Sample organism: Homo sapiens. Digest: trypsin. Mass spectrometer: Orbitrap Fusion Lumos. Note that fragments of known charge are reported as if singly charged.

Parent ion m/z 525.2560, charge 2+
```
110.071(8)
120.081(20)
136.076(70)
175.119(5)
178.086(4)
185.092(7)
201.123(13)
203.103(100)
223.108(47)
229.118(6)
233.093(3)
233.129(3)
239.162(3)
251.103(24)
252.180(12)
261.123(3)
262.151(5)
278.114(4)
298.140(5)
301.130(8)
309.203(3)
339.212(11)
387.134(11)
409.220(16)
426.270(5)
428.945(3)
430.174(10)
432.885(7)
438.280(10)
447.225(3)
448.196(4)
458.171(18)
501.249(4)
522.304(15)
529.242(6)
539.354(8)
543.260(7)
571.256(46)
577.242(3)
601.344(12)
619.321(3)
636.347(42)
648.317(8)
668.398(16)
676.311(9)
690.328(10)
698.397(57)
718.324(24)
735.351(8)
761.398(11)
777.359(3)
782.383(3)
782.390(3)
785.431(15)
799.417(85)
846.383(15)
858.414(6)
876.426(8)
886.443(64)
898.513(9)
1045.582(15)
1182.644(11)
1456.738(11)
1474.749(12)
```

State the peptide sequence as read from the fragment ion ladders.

Precursor neutral mass is 1048.497 Da (m/z 525.2560, charge state 2+).

The y ladder begins at 19.018 (water plus a proton) and is read from the C-terminus:
y1 175.119: +156.101 = R
y2 262.151: +87.032 = S
y3 409.220: +147.069 = F
y4 522.304: +113.084 = L/I
y5 636.347: +114.043 = N
y6 799.417: +163.070 = Y
y7 886.443: +87.026 = S
From the end of the y ladder to the whole peptide (MH+): 163.06 = Y

So the match is YSYNLFSR, and its mass works out to 1048.498 Da. The steps do not tell L from I, so the letters chosen there are not shown by the ladders.

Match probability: 0.99
Peak identities: y(1) = 175.119; y(2) = 262.151; y(3) = 409.220; y(4) = 522.304; y(5) = 636.347; y(6) = 799.417; y(7) = 886.443; b(2) = 251.103; y(5)-NH3 = 619.321; y(6)-NH3 = 782.383; b(2)-H2O = 233.093; a(2) = 223.108; int YN = 278.114; Imm-F = 120.081; Imm-Y = 136.076